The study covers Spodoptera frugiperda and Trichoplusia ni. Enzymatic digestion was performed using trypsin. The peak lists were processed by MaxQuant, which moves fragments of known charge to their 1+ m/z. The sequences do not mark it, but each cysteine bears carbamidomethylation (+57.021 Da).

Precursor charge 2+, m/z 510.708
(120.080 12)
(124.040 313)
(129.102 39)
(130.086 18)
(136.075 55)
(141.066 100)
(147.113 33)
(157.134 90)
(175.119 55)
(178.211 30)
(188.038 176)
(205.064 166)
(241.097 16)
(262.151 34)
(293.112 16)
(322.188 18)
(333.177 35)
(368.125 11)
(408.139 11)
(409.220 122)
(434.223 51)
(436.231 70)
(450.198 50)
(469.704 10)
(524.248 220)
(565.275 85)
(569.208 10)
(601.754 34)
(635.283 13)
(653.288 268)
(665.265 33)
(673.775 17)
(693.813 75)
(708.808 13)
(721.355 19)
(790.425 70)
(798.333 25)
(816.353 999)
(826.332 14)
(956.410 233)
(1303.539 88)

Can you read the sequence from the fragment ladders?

From precursor m/z 510.708 and charge 2+, the neutral mass comes to 1019.401 Da.

Reading from the C-terminal end, the y series starts at water plus a proton (19.018):
y1 175.119: +156.101 = R
y2 262.151: +87.032 = S
y3 409.220: +147.069 = F
y4 524.248: +115.028 = D
y5 653.288: +129.040 = E
y6 816.353: +163.065 = Y
Between the last y ion and the whole peptide (MH+): 204.06 = possibly G + M(+15.99) (order not shown)

b-ion ladder, read starting at the N-terminus, from a single proton (1.007):
b2 205.064: +204.057 = possibly G + M(+15.99) (order not shown)
b3 368.125: +163.061 = Y

So far the sequence reads {204.057}YEDFSR, with masses in place of the unread parts.

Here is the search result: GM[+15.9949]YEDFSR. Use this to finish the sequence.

204.057 = GM[+15.9949] (calculated 204.057)
Whole peptide: calculated 1019.402 Da, measured 1019.401.

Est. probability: 99%
Peak assignments:
y(1): 175.119
y(2): 262.151
y(3): 409.220
y(4): 524.248
y(5): 653.288
y(6): 816.353
b(2): 205.064
b(3): 368.125
y(5)-H2O: 635.283
b(2)-CH4SO: 141.066
internal YE: 293.112
internal YED: 408.139
imm F: 120.080
imm Y: 136.075